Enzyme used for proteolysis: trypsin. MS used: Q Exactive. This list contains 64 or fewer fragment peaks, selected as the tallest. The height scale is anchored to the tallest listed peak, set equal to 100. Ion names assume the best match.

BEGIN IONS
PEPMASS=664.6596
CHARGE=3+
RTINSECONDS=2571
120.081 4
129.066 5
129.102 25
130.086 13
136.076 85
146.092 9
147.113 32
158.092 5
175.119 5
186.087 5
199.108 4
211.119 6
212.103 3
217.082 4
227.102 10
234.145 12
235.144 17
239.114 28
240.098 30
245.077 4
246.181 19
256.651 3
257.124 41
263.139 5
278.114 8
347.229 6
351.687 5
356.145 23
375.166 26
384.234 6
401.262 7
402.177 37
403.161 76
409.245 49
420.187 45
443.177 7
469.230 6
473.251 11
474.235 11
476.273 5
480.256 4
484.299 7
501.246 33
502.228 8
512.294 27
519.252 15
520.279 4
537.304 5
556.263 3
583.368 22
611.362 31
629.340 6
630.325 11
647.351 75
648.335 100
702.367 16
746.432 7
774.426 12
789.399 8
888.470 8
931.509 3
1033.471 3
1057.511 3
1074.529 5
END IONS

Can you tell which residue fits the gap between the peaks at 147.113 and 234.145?
The distance between the peaks is 87.032, which fits the residue mass of serine (S), 87.032.

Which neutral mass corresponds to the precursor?
1990.957 Da; that is (m/z − 1.00728) times 3.

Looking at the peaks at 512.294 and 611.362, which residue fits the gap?
The match is valine (V): gap 99.068, residue mass 99.068.

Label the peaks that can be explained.
* 129.102 = y1-H2O
* 130.086 = y1-NH3
* 136.076 = immonium Y
* 147.113 = y1
* 234.145 = y2
* 256.651 = b4^2
* 347.229 = y3
* 351.687 = y6^2
* 356.145 = internal PEE
* 384.234 = b3
* 443.177 = internal ESPE
* 469.230 = internal PEEI
* 476.273 = y4
* 480.256 = b8^2
* 484.299 = a4
* 512.294 = b4
* 556.263 = internal PEEIS
* 583.368 = a5
* 611.362 = b5
* 702.367 = y6
* 746.432 = a6
* 774.426 = b6
* 789.399 = y7
* 888.470 = b7
* 1033.471 = y9
* 1057.511 = b9-NH3
* 1074.529 = b9

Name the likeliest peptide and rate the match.
1) RLNQVYNADESPEEISK	almost certain, 99%

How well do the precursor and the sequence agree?
The deviation from the calculated m/z of 664.6605 is -1.3 ppm.

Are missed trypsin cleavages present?
1; cleavage was missed after R1.

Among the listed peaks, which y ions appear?
y1, y2, y3, y4, y6, y7 and y9.